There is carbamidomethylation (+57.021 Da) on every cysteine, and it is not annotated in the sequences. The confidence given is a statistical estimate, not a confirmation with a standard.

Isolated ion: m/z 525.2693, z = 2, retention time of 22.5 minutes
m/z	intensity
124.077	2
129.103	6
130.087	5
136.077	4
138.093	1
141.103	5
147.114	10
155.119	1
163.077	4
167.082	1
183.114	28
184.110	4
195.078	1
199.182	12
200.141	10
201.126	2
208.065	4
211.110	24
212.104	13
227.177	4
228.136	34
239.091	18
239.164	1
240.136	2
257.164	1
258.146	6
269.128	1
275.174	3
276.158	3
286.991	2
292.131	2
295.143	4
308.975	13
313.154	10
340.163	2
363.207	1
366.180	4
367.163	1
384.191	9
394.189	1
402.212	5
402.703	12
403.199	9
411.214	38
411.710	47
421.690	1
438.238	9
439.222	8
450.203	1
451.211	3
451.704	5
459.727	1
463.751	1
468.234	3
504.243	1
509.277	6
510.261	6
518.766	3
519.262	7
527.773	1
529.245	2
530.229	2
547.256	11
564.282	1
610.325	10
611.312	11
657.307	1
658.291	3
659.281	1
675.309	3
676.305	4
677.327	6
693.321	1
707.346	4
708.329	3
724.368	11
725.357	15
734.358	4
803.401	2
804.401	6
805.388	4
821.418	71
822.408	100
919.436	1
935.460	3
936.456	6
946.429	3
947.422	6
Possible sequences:
- INPN(+0.98)TAYQK (highly likely, 85%)
- INPNTAYQ(+0.98)K (less likely, 15%)
Localization is not certain.
Chemical formula: C46H72N12O16
Theoretical neutral mass: 1048.5189 Da
Backbone bonds with an ion: 8 of 8
Neutral mass: 1048.524 Da
Order not shown by the fragments: none
Annotated peaks (first sequence): y1-H2O+ 129.103, y1-NH3+ 130.087, Y immonium 136.077, y1+ 147.114, internal NP-CO 184.110, a2+ 200.141, b2-NH3+ 211.110, internal NP 212.104, b2+ 228.136, y2-H2O+ 257.164, y2-NH3+ 258.146, y2+ 275.174, internal YQ 292.131, y7-H2O++ 402.703, y7-NH3++ 403.199, y7++ 411.710, y3+ 438.238, y8-H2O++ 459.727, y4+ 509.277, y5+ 610.325, internal PN(+0.98)TAYQ 676.305, y6-H2O+ 707.346, y6-NH3+ 708.329, y6+ 725.357, y7-H2O+ 804.401, y7-NH3+ 805.388, y7+ 822.408, y8-NH3+ 919.436, y8+ 936.456

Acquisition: Organism of origin: Homo sapiens. Protein cleavage by trypsin. Precursor fragmentation: HCD.